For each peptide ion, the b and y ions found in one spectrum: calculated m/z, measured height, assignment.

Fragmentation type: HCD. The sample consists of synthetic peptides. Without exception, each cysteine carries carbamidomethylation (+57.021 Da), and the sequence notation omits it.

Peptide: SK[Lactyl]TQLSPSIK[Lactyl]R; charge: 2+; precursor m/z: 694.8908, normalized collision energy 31
175.119 25 <y1>
288.155 85 <b2>
336.706 2 <y5 2+>
359.193 2 <b6 2+>
375.235 14 <y2>
380.222 1 <y6 2+>
389.203 39 <b3>
488.319 4 <y3>
517.262 9 <b4>
575.351 5 <y4>
630.346 5 <b5>
672.404 77 <y5>
717.378 9 <b6>
759.436 100 <y6>
872.520 32 <y7>
901.463 2 <b8>
1000.579 44 <y8>
1101.626 64 <y9>

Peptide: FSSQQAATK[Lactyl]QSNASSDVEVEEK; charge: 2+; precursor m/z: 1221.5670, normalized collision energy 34
147.113 25 <y1>
235.108 36 <b2>
276.155 40 <y2>
405.198 35 <y3>
504.266 74 <y4>
578.257 23 <b5>
633.309 76 <y5>
649.294 21 <b6>
720.331 23 <b7>
732.377 61 <y6>
934.436 35 <y8>
1021.468 81 <y9>
1092.505 62 <y10>
1206.548 50 <y11>
1293.580 100 <y12>
1421.639 45 <y13>
1421.666 45 <b13>
1621.755 32 <y14>
1722.803 29 <y15>
1793.840 36 <y16>

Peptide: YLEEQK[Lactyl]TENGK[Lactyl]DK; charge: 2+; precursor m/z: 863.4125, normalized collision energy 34
147.113 13 <y1>
262.140 10 <y2>
277.155 20 <b2>
406.197 10 <b3>
462.256 3 <y3>
519.277 11 <y4>
633.320 15 <y5>
762.363 16 <y6>
863.411 100 <y7>
863.415 100 <b6>
1063.527 26 <y8>
1191.585 9 <y9>
1320.628 12 <y10>
1449.670 11 <y11>

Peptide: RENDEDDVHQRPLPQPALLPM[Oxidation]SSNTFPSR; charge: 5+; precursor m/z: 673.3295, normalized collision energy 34
175.119 14 <y1>
359.204 38 <y3>
506.272 24 <y4>
570.261 13 <y10 2+>
607.320 20 <y5>
610.622 59 <b15 3+>
619.755 6 <b10 2+>
666.652 100 <b17 3+>
704.347 35 <b18 3+>
721.363 29 <y6>
802.874 12 <b13 2+>
808.395 10 <y7>
874.317 14 <b7>
895.427 18 <y8>
915.430 52 <b15 2+>
999.475 21 <b17 2+>
1056.017 28 <b18 2+>
1112.559 14 <b19 2+>

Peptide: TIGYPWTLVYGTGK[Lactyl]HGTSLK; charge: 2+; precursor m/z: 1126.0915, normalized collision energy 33
147.113 49 <y1>
215.139 61 <b2>
272.160 89 <b3>
642.357 58 <y6>
1057.564 100 <y10>
1220.627 83 <y11>

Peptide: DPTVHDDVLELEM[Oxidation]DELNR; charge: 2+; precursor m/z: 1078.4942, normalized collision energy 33
175.119 50 <y1>
213.087 24 <b2>
289.162 15 <y2>
314.135 92 <b3>
402.246 28 <y3>
413.203 14 <b4>
531.289 100 <y4>
550.262 66 <b5>
646.315 22 <y5>
665.289 64 <b6>
780.316 50 <b7>
793.351 19 <y6>
872.396 66 <y14 2+>
879.384 28 <b8>
922.393 27 <y7>
992.468 28 <b9>
1020.981 82 <y17 2+>
1035.478 55 <y8>
1121.511 22 <b10>
1164.520 56 <y9>
1277.604 80 <y10>
1376.673 30 <y11>
1491.700 43 <y12>
1606.726 68 <y13>
1743.785 53 <y14>

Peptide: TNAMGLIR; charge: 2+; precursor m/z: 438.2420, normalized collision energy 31
175.119 61 <y1>
216.098 62 <b2>
287.135 20 <b3>
288.203 34 <y2>
295.178 4 <y5 2+>
387.718 3 <y7 2+>
401.287 6 <y3>
458.309 100 <y4>
589.349 51 <y5>
660.386 76 <y6>
701.365 1 <b7>
774.429 8 <y7>

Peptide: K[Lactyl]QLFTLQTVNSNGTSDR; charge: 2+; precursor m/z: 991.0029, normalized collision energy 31
175.119 38 <y1>
290.146 1 <y2>
329.182 100 <b2>
377.178 11 <y3>
442.266 75 <b3>
478.226 2 <y4>
535.247 11 <y5>
566.324 7 <b9 2+>
589.334 6 <b4>
646.315 2 <y12 2+>
649.290 6 <y6>
690.382 12 <b5>
736.322 12 <y7>
752.394 3 <b13 2+>
803.466 5 <b6>
850.365 50 <y8>
949.433 47 <y9>
1032.572 1 <b8>
1050.481 32 <y10>
1178.540 34 <y11>
1291.624 35 <y12>
1392.671 34 <y13>
1503.780 1 <b13>
1539.740 26 <y14>
1652.824 6 <y15>

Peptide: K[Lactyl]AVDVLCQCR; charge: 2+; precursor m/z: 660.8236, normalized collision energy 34
175.119 100 <y1>
272.160 28 <b2>
371.229 37 <b3>
486.256 16 <b4>

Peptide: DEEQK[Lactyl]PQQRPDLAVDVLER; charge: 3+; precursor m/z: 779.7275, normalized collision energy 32
175.119 10 <y1>
209.126 1 <y3 2+>
245.077 19 <b2>
304.162 1 <y2>
374.119 11 <b3>
417.246 1 <y3>
502.178 8 <b4>
515.282 1 <y9 2+>
516.314 9 <y4>
606.286 1 <b9 2+>
631.341 3 <y5>
641.859 5 <y11 2+>
702.294 8 <b5>
705.889 4 <y12 2+>
730.409 2 <y6>
769.918 2 <y13 2+>
801.446 1 <y7>
818.444 100 <y14 2+>
914.531 4 <y8>
918.502 19 <y15 2+>
927.405 1 <b7>
982.532 5 <y16 2+>
1047.053 9 <y17 2+>
1126.610 2 <y10>
1211.565 1 <b9>
1423.645 1 <b11>

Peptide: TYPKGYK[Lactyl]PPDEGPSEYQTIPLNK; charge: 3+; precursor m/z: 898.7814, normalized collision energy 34
147.113 8 <y1>
261.156 28 <y2>
265.118 9 <b2>
374.240 5 <y3>
471.293 100 <y4>
490.266 10 <b4>
584.377 6 <y5>
645.340 2 <y11 2+>
685.424 6 <y6>
795.378 2 <b14 2+>
795.886 3 <y14 2+>
813.483 3 <y7>
859.899 7 <b15 2+>
892.939 12 <y16 2+>
910.467 2 <b7>
976.546 9 <y8>
1105.589 2 <y9>
1112.526 2 <b19 2+>
1167.087 2 <y20 2+>
1192.621 2 <y10>
1215.613 5 <y21 2+>
1274.616 2 <b22 2+>
1289.674 4 <y11>
1346.695 3 <y12>
1475.738 2 <y13>
1502.716 2 <b13>
1590.765 2 <y14>
1687.817 2 <y15>
1784.870 7 <y16>